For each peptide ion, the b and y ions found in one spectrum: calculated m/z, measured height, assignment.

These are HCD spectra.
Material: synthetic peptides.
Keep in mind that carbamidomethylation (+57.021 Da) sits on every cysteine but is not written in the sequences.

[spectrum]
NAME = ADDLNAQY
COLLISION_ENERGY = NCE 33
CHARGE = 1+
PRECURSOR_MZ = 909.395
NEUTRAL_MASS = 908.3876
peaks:
182.081|4 "y1"
187.071|10 "b2"
302.098|100 "b3"
310.140|12 "y2"
381.177|4 "y3"
415.182|19 "b4"
529.225|23 "b5"
600.262|43 "b6"

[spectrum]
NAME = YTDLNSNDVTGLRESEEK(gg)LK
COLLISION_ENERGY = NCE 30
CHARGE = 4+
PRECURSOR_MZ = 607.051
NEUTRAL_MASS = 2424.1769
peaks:
147.113|4 "y1"
260.197|3 "y2"
265.118|5 "b2"
380.145|8 "b3"
468.588|1 "y11³⁺"
493.229|3 "b4"
502.335|2 "y3"
606.978|2 "y15³⁺"
623.344|5 "y9²⁺"
631.377|2 "y4"
651.854|31 "y10²⁺"
694.304|1 "b6"
702.378|100 "y11²⁺"
751.912|16 "y12²⁺"
809.426|13 "y13²⁺"
866.447|3 "y14²⁺"
909.963|2 "y15²⁺"
923.374|9 "b8"
966.985|1 "y16²⁺"

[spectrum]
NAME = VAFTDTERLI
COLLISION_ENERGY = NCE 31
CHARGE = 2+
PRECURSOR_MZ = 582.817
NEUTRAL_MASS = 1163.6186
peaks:
132.102|5 "y1"
171.113|66 "b2"
245.186|7 "y2"
318.181|14 "b3"
401.287|8 "y3"
419.229|6 "b4"
424.230|3 "y7²⁺"
460.727|3 "b8²⁺"
497.764|15 "y8²⁺"
530.330|12 "y4"
534.256|2 "b5"
631.377|37 "y5"
746.404|75 "y6"
847.452|100 "y7"
920.447|4 "b8"
994.520|74 "y8"
1033.531|2 "b9"
1065.557|29 "y9"

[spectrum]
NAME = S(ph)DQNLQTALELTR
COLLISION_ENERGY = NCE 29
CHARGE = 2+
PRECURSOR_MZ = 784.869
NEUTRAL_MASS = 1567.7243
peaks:
175.119|12 "y1"
276.167|21 "y2"
389.251|29 "y3"
411.091|7 "b3"
466.264|1 "y8²⁺"
518.293|37 "y4"
525.134|13 "b4"
631.377|37 "y5"
638.218|21 "b5"
643.857|3 "y11²⁺"
702.414|45 "y6"
803.462|94 "y7"
931.521|100 "y8"
1044.605|48 "y9"
1158.648|61 "y10"
1286.706|2 "y11"

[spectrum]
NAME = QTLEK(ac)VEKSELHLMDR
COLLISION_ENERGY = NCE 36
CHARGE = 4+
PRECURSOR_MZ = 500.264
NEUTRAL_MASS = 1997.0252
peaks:
175.119|58 "y1"
290.146|12 "y2"
336.168|43 "y5²⁺"
392.710|23 "y6²⁺"
421.186|56 "y3"
472.240|10 "b4"
500.748|27 "y8²⁺"
509.605|26 "y12³⁺"
534.270|100 "y4"
552.619|11 "y13³⁺"
564.795|23 "y9²⁺"
590.314|15 "y14³⁺"
629.316|26 "y10²⁺"
671.329|52 "y5"
678.851|23 "y11²⁺"
763.903|12 "y12²⁺"
784.413|20 "y6"
913.456|10 "y7"
1000.488|33 "y8"
1128.583|5 "y9"
1257.626|4 "y10"

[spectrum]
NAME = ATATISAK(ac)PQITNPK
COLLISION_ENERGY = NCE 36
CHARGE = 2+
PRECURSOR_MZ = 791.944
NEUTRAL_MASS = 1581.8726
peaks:
147.113|4 "y1"
173.092|30 "b2"
244.129|4 "b3"
244.166|29 "y2"
345.177|18 "b4"
358.208|16 "y3"
399.229|3 "y7²⁺"
458.261|1 "b5"
459.256|25 "y4"
484.282|3 "y8²⁺"
572.340|13 "y5"
700.399|3 "y6"
797.452|100 "y7"
967.557|18 "y8"
1038.594|12 "y9"
1125.626|34 "y10"
1238.710|7 "y11"
1339.758|1 "y12"

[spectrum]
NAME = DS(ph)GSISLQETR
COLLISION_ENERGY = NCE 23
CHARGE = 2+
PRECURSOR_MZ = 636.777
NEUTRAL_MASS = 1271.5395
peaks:
175.119|3 "y1"
276.167|9 "y2"
283.033|4 "b2"
340.054|2 "b3"
405.209|15 "y3"
423.738|2 "y7²⁺"
427.086|10 "b4"
533.268|29 "y4"
540.170|4 "b5"
646.352|26 "y5"
733.384|100 "y6"
846.468|32 "y7"
933.500|8 "y8"
990.521|7 "y9"

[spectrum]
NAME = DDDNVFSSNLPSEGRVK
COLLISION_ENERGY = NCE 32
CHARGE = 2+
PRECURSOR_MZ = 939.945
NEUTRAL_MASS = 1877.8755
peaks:
147.113|3 "y1"
231.061|9 "b2"
346.088|10 "b3"
459.304|16 "y4"
460.131|40 "b4"
559.199|41 "b5"
588.346|3 "y5"
660.849|12 "y12²⁺"
675.378|5 "y6"
706.268|9 "b6"
767.405|9 "y14²⁺"
772.431|100 "y7"
793.300|2 "b7"
824.918|5 "y15²⁺"
882.432|7 "y16²⁺"
885.515|14 "y8"
999.558|14 "y9"
1086.590|21 "y10"
1107.459|12 "b10"
1173.622|43 "y11"
1320.691|48 "y12"

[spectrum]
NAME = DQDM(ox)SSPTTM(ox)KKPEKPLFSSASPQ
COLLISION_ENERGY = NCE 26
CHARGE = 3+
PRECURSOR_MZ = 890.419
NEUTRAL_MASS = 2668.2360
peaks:
147.076|11 "y1"
244.093|6 "b2"
244.129|100 "y2"
331.161|14 "y3"
359.120|5 "b3"
506.155|2 "b4"
593.187|1 "b5"
680.219|1 "b6"
836.415|3 "y8"
868.895|2 "b15²⁺"
933.468|1 "y9"
995.519|4 "y18²⁺"
1039.035|5 "y19²⁺"
1047.498|3 "b18²⁺"
1082.551|4 "y20²⁺"
1156.069|5 "y21²⁺"
1170.048|8 "b21²⁺"
1213.564|40 "b22²⁺"

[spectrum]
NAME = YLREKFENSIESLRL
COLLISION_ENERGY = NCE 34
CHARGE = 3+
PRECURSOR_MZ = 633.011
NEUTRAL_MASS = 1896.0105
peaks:
132.102|3 "y1"
277.155|4 "b2"
288.203|4 "y2"
345.700|1 "b5²⁺"
401.287|4 "y3"
419.235|11 "b6²⁺"
433.256|6 "b3"
483.756|16 "b7²⁺"
488.319|34 "y4"
540.777|9 "b8²⁺"
562.298|9 "b4"
584.293|10 "b9²⁺"
617.362|100 "y5"
640.835|2 "b10²⁺"
690.393|17 "b5"
730.446|32 "y6"
810.939|3 "y13²⁺"
817.478|31 "y7"
837.462|5 "b6"
867.481|3 "y14²⁺"
883.465|1 "b14²⁺"
931.521|20 "y8"
966.504|11 "b7"
1060.563|4 "y9"
1080.547|3 "b8"
1167.579|2 "b9"
1207.632|1 "y10"

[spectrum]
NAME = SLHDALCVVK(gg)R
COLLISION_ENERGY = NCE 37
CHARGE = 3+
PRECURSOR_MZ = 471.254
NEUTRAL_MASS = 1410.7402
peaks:
175.119|43 "y1"
258.666|4 "y3²⁺"
262.627|3 "b5²⁺"
338.182|18 "b3"
417.257|48 "y2"
453.209|38 "b4"
516.325|100 "y3"
524.246|73 "b5"
615.394|58 "y4"
619.322|8 "b10²⁺"
637.330|41 "b6"
775.424|28 "y5"
797.361|14 "b7"

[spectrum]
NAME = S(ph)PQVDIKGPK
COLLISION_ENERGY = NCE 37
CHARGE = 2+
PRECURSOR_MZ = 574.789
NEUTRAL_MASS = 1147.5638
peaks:
147.113|10 "y1"
244.166|21 "y2"
265.058|3 "b2"
301.187|60 "y3"
393.117|7 "b3"
429.282|22 "y4"
442.764|2 "y8²⁺"
491.290|26 "y9²⁺"
542.366|28 "y5"
657.393|42 "y6"
756.461|100 "y7"
884.520|20 "y8"
981.573|3 "y9"

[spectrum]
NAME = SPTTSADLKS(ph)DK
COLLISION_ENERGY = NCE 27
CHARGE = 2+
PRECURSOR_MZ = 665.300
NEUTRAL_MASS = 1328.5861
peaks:
147.113|35 "y1"
185.092|54 "b2"
262.140|36 "y2"
286.140|29 "b3"
387.187|34 "b4"
429.138|25 "y3"
474.219|19 "b5"
545.257|15 "b6"
573.258|47 "y10²⁺"
621.784|39 "y11²⁺"
660.284|73 "b7"
670.317|25 "y5"
773.368|38 "b8"
785.344|27 "y6"
856.381|44 "y7"
901.463|100 "b9"
943.413|70 "y8"
1044.461|54 "y9"
1145.509|52 "y10"

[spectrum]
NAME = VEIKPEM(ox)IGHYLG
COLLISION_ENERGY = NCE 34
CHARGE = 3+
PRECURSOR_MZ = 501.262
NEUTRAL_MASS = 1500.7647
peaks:
189.123|29 "y2"
229.118|100 "b2"
342.202|5 "b3"
352.187|10 "y3"
489.246|16 "y4"
516.745|45 "y9²⁺"
546.267|18 "y5"
575.800|29 "b10²⁺"
580.792|26 "y10²⁺"
637.334|8 "y11²⁺"
659.351|11 "y6"
696.393|4 "b6"
701.855|10 "y12²⁺"
806.387|9 "y7"
935.429|5 "y8"
1013.534|7 "b9"
1032.482|91 "y9"
1160.577|5 "y10"